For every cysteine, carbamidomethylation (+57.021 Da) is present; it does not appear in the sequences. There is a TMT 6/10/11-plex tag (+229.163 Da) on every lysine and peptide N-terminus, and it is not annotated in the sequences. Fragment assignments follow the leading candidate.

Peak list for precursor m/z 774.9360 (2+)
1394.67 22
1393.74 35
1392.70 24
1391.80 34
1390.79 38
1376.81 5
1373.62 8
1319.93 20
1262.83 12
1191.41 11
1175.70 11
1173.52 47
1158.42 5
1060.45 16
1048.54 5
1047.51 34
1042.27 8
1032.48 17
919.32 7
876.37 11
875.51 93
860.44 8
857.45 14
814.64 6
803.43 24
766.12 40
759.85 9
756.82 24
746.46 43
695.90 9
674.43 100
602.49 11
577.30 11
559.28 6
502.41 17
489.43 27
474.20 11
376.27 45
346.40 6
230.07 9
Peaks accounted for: 346.40 -> a2, 376.27 -> y1, 474.20 -> a3, 489.43 -> y2, 502.41 -> b3, 559.28 -> b4, 602.49 -> y3, 674.43 -> b5, 746.46 -> y5, 766.12 -> precursor-H2O++, 803.43 -> b6, 857.45 -> y6-H2O, 860.44 -> b7, 875.51 -> y6, 876.37 -> y6 iso1, 919.32 -> a8, 1032.48 -> a9, 1047.51 -> y8, 1048.54 -> y8 iso1, 1060.45 -> b9, 1158.42 -> y9-NH3, 1173.52 -> b10, 1175.70 -> y9, 1262.83 -> y10
Interpretation: GSQGDEGSLLK [0.99]
PTMs: only the fixed ones; Chemical formula: C60[13C]8H115N15[15N]2O23; Calculated mass: 1547.8561 Da; Error: +0.9 ppm; Explained intensity: 69%; Bond coverage: 10 of 10; Precursor neutral mass: 1547.857 Da

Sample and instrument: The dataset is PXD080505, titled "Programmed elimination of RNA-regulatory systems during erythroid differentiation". The study covers Homo sapiens and Mus musculus. Sample details: material: sorted blood reticulocytes; method: TMT multiplexed, SPS-MS3 with FAIMS; fraction: BPRP fraction 12. Protein cleavage by trypsin. Fragmentation technique: CID. Fragment tolerance: 0.5 m/z.